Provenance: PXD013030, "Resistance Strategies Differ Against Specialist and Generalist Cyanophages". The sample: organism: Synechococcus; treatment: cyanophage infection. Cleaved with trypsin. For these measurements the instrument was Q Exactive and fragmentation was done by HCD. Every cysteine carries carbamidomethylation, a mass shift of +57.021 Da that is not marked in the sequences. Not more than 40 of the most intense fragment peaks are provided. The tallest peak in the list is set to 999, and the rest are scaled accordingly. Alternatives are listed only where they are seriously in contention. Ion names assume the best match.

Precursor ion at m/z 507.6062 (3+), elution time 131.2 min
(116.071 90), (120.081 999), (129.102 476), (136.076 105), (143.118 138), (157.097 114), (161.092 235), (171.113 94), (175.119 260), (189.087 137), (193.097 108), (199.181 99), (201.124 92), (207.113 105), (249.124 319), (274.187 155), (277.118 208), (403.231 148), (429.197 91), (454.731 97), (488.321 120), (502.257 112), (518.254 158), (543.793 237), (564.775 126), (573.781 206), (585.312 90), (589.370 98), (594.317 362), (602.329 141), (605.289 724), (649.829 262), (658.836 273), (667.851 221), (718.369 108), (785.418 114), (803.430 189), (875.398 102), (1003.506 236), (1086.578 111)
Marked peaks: 175.119 y1, 274.187 y2, 403.231 y3, 518.254 y4, 605.289 y5, 718.369 y6, 1003.506 y9, 502.257 y9(2+), 277.118 b2, 803.430 b7, 785.418 b7-H2O, 249.124 a2, 161.092 internal ST-CO, 189.087 internal ST, 201.124 internal IS, 120.081 imm(F)
ID: FELKPSTISDEVR, almost certain
Intensity explained: 52% | Neutral mass: 1519.797 Da | Order not fixed by the main ion series: F1-E2, L3-K4, P5-T7